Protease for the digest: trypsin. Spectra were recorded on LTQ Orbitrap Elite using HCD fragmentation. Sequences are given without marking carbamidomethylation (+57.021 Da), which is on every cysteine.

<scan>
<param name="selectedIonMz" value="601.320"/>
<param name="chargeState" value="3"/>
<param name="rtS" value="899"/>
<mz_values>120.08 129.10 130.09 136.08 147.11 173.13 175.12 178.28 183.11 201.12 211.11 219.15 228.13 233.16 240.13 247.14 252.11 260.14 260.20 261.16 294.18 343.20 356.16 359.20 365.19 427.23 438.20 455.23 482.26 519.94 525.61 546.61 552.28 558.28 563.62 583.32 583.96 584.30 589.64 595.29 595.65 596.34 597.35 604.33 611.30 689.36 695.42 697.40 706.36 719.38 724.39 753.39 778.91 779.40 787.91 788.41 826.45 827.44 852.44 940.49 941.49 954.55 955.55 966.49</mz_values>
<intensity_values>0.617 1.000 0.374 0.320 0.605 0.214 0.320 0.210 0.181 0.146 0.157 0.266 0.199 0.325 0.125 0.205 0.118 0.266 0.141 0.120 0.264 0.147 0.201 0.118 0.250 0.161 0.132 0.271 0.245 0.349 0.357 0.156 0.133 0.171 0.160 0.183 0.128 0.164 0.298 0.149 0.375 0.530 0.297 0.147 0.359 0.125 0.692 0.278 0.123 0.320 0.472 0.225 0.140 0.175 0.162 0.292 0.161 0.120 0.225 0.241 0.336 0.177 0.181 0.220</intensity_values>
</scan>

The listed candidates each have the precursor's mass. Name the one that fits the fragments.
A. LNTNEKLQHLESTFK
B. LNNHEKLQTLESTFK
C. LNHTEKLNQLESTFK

C - LNHTEKLNQLESTFK. The counts of b and y ions that match are 8 for A, 7 for B and 12 for C.

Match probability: 99%
Explained peaks: imm F = 120.08 | y1-H2O = 129.10 | y1-NH3 = 130.09 | y1 = 147.11 | b2-NH3 = 211.11 | b2 = 228.13 | y2 = 294.18 | b3 = 365.19 | y4 = 482.26 | y13^3 = 525.61 | y14^3 = 563.62 | p-NH3^3 = 595.65 | y10^2 = 604.33 | y5 = 611.30 | y12^2 = 719.38 | y6 = 724.39 | y13-H2O^2 = 778.91 | y13-NH3^2 = 779.40 | y13^2 = 787.91 | y13^2 M+1 = 788.41 | y7 = 852.44 | y8 = 966.49